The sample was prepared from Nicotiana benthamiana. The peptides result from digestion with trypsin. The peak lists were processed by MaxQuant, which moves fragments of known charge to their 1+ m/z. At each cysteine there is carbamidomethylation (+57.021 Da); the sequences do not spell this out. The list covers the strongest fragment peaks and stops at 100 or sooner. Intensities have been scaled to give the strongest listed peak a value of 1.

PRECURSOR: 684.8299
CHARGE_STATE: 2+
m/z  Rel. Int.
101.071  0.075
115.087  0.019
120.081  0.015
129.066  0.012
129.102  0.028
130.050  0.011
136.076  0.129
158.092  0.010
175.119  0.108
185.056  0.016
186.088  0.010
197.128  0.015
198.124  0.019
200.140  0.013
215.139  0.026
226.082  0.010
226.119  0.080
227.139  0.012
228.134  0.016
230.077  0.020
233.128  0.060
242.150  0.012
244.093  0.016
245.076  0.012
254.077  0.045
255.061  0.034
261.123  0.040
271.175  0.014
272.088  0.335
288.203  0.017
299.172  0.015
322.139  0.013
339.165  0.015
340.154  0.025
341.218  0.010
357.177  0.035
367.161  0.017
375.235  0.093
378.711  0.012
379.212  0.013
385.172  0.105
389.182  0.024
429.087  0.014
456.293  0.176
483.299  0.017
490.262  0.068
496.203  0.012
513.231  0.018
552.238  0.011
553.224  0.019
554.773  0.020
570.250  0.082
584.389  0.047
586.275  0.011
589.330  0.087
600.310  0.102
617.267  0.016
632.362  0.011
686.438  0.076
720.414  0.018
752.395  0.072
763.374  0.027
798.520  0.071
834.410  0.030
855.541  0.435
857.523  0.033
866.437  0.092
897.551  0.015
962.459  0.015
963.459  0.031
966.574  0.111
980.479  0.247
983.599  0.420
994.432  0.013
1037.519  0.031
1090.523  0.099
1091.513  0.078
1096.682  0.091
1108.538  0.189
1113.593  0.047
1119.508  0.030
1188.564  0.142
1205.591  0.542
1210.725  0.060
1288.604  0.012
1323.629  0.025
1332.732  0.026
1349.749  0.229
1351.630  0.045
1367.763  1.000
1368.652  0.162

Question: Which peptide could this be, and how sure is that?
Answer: YPQNNYVDSLR [0.99]

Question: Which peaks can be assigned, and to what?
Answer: y_10 = 1205.591, y_8 = 980.479, y_9 = 1108.538, precursor = 1368.652, y_10-NH3 = 1188.564, Imm-Y = 136.076, y_1 = 175.119, y_9-H2O = 1090.523, y_3 = 375.235, y_7 = 866.437, y_5 = 589.330, y_9-NH3 = 1091.513, Imm-Q = 101.071, y_6 = 752.395, y_4 = 490.262, a_2 = 233.128, b_2 = 261.123, y_8-NH3 = 963.459, b_3 = 389.182, y_9++ = 554.773, y_2 = 288.203, b_5 = 617.267, y_2-NH3 = 271.175, b_8 = 994.432, y_1-NH3 = 158.092